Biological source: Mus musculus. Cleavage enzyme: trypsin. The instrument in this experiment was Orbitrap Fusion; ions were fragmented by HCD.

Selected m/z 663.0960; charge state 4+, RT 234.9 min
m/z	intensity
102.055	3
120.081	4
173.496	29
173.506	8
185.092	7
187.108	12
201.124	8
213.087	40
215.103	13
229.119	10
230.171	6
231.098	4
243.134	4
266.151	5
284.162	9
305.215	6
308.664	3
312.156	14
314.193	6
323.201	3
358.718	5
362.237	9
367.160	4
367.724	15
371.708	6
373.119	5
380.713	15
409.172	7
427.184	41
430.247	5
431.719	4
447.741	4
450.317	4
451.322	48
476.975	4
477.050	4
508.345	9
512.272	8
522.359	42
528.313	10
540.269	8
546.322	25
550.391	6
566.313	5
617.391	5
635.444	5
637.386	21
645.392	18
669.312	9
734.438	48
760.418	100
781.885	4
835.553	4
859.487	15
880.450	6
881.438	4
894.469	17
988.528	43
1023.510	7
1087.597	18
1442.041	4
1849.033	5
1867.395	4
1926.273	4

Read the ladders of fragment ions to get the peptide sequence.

From precursor m/z 663.0960 and charge 4+, the neutral mass comes to 2648.355 Da.

y ladder from the C-terminus, baseline water + proton = 19.018:
y1 451.322: +432.304 = K(+304.21)
y2 522.359: +71.037 = A
y3 637.386: +115.027 = D
y4 734.438: +97.052 = P
y5 894.469: +160.031 = C(+57.02)
y6 1023.510: +129.041 = E
MH+ minus the last y ion: 1625.85 = a gap of unknown composition

b-ion series, N-terminus onward, starting at 1.007 (a proton):
b1 362.237: +361.230 = G with the terminal +304.21
b3 546.322: +184.085 = a gap (could be P + S, in either order)
b4 645.392: +99.070 = V
b5 760.418: +115.026 = D
b6 859.487: +99.069 = V
b7 988.528: +129.041 = E
b8 1087.597: +99.069 = V

Joining the ladders at b 1087.597 and y 1023.510: 539.26 = a gap of unknown composition

Putting the steps together: (+304.21)-G[gap 184.085]VDVEV[gap 539.26]EC(+57.02)PDAK(+304.21). This is not a full sequence.

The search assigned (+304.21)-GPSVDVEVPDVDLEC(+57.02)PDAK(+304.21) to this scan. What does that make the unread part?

PS weighs 184.085, for the gap of 184.085.
PDVDL weighs 539.259, for the gap of 539.26.
Its calculated mass is 2648.350 Da, and the precursor gives 2648.355.

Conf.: 0.99
Explained peaks:
* 760.418 = b5
* 734.438 = y4
* 451.322 = y1
* 988.528 = b7
* 522.359 = y2
* 427.184 = internal-PDVD
* 213.087 = internal-PD
* 546.322 = b3
* 637.386 = y3
* 1087.597 = b8
* 645.392 = b4
* 894.469 = y5
* 859.487 = b6
* 367.724 = y4++
* 312.156 = internal-VPD
* 215.103 = internal-VD
* 187.108 = internal-SV
* 229.119 = internal-VE
* 528.313 = b3-H2O
* 362.237 = b1
* 669.312 = internal-PDVDLE
* 284.162 = internal-PSV
* 540.269 = internal-PDVDL
* 201.124 = internal-VE-CO
* 185.092 = internal-PS
* 1023.510 = y6
* 305.215 = cleaved tag
* 373.119 = internal-C(+57.02)PD
* 358.718 = y4-H2O++
* 266.151 = internal-PSV-H2O
* 617.391 = a4
* 447.741 = y5++
* 243.134 = internal-LE
* 781.885 = y11++
* 102.055 = imm E